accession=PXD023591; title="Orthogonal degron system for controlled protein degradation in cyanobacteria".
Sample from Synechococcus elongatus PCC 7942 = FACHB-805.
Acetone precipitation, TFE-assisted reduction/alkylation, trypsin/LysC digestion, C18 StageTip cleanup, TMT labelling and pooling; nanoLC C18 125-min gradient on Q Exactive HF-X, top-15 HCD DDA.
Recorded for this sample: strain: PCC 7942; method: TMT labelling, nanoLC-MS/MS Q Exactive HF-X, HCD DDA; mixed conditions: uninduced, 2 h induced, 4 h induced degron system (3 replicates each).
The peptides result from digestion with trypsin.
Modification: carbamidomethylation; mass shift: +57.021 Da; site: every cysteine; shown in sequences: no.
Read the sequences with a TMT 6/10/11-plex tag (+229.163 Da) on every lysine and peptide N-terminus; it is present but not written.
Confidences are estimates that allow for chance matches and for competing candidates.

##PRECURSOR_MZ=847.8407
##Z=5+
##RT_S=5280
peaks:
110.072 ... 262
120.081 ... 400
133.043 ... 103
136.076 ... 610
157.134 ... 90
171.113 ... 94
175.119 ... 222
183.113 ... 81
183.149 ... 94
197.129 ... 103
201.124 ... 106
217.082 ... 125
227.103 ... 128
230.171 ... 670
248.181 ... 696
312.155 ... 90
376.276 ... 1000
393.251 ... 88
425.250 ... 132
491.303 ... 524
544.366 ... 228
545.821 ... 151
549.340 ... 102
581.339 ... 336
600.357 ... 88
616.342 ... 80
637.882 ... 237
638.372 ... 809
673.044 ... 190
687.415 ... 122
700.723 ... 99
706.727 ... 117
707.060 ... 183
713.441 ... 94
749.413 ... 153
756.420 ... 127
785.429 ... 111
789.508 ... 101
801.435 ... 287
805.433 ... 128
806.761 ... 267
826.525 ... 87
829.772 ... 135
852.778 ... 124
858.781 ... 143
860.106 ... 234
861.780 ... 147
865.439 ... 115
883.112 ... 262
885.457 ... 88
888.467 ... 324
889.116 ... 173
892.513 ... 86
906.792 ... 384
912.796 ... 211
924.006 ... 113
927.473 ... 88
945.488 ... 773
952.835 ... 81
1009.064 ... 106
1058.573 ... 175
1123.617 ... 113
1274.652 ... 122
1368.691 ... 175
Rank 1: M[Oxidation]KDAAVAIVSDRNGITQGDCSAIISELGSYFDK (fairly confident, 90%)
Modified residues: oxidation on M1 | Chemical formula: C174[13C]12H303N44[15N]3O60S2 | Precursor mass error: -4.4 ppm | Order not shown by the fragments: M1-D3, A4-V6, S10-I24, S25-E26
Fragment assignments: F immonium = 120.081; C(cam) immonium = 133.043; Y immonium = 136.076; int(AV) = 171.113; int(IS-H2O) = 183.113; int(IS) = 201.124; int(SE) = 217.082; tag ion = 230.171; y1 = 376.276; b3^2 = 425.250; y2 = 491.303; b6^2 = 545.821; b7^2 = 581.339; b8^2 = 637.882; y3 = 638.372; b9^2 = 687.415; y4 = 801.435; y5 = 888.467; y6-H2O = 927.473; y6 = 945.488; y7 = 1058.573; y9 = 1274.652